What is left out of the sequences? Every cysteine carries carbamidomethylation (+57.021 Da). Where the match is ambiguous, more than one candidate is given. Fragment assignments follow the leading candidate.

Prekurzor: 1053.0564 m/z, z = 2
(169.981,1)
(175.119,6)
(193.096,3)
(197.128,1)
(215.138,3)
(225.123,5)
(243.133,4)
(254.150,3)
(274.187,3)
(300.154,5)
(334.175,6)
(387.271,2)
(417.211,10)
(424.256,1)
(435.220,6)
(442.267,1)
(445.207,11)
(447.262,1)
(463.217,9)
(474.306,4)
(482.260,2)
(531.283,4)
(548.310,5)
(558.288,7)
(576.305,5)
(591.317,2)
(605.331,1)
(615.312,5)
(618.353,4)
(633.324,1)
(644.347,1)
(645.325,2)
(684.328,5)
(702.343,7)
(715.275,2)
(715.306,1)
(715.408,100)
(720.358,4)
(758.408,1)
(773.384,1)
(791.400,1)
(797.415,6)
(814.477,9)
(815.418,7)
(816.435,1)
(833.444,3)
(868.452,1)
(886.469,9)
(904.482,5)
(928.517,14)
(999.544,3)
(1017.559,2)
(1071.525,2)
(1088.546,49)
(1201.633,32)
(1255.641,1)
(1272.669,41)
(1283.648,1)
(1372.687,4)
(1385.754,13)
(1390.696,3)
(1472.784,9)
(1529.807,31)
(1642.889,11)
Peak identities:
| m/z | ion |
|---|---|
| 175.119 | y1 |
| 274.187 | y2 |
| 387.271 | y3 |
| 474.306 | y4 |
| 618.353 | y6 |
| 715.408 | y7 |
| 814.477 | y8 |
| 928.517 | y9 |
| 1088.546 | y10 |
| 1201.633 | y11 |
| 1272.669 | y12 |
| 1385.754 | y13 |
| 1472.784 | y14 |
| 1529.807 | y15 |
| 1642.889 | y16 |
| 243.133 | b2 |
| 300.154 | b3 |
| 463.217 | b4 |
| 576.305 | b5 |
| 633.324 | b6 |
| 720.358 | b7 |
| 833.444 | b8 |
| 904.482 | b9 |
| 1017.559 | b10 |
| 1390.696 | b13 |
| 1071.525 | y10-NH3 |
| 1255.641 | y12-NH3 |
| 225.123 | b2-H2O |
| 445.207 | b4-H2O |
| 558.288 | b5-H2O |
| 615.312 | b6-H2O |
| 702.343 | b7-H2O |
| 886.469 | b9-H2O |
| 999.544 | b10-H2O |
| 1372.687 | b13-H2O |
| 215.138 | a2 |
| 435.220 | a4 |
| 548.310 | a5 |
| 605.331 | a6 |
| 197.128 | int VP |
| 254.150 | int VPG |
| 334.175 | int LGY |
| 447.262 | int LGYL |
Peptide matches:
1. ELGYLGSLAICNVPGSSLVR (very strong)
Formula: C92H153N25O29S
Calculated monoisotopic mass: 2104.0987 Da
Explained intensity: 89%
Bond coverage: 17 of 19
Protein: Glutamine--fructose-6-phosphate aminotransferase [isomerizing] (glmS, Q8XEG2)
Measured neutral mass: 2104.098 Da
Stretches of unproven order: E1-L2, G15-S16

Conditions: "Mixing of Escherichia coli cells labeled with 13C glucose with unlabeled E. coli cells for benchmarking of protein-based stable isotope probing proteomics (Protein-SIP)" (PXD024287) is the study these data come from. Sample source (organism): Escherichia coli. Conditions of this sample: strain: K-12; material: cell pellet; medium: M9 minimal medium with glucose. Digested with trypsin. Data were collected with HCD fragmentation on Q Exactive Plus.